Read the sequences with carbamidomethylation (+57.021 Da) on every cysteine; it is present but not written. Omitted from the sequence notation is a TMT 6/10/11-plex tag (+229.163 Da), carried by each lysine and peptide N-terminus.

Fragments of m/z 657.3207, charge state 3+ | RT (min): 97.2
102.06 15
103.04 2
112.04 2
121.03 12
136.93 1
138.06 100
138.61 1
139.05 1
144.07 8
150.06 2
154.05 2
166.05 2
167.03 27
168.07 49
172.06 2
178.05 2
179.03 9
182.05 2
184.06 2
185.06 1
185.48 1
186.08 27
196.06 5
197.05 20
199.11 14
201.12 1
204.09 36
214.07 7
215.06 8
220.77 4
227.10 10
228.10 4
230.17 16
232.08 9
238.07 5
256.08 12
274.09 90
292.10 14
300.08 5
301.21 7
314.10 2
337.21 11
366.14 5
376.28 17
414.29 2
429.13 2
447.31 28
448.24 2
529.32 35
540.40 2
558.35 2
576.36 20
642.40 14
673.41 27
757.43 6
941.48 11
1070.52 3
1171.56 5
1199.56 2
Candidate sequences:
* ALDIDS[+79.9663]DEEPEAK | confident, 99%
PTMs: phosphorylation on S6 | Share of listed intensity explained: 29% | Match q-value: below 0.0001 | From protein: Rho guanine nucleotide exchange factor 26 (Arhgef26, D3YYY8) | Position in protein: 385-397 | Observed mass: 1968.940 Da
Fragment assignments: 102.06 imm E | 230.17 tag ion | 301.21 b1 | 337.21 y4++ | 376.28 y1 | 414.29 b2 | 447.31 y2 | 529.32 b3 | 558.35 y3-H2O | 576.36 y3 | 642.40 b4 | 673.41 y4 | 757.43 b5 | 941.48 b7-H3PO4 | 1070.52 b8-H3PO4 | 1199.56 b9-H3PO4

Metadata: Sample origin: Mus musculus. Sample conditions: method: TMT labelled, phosphopeptide enrichment, LC-MS/MS. Protease: trypsin. Fragmentation method: HCD.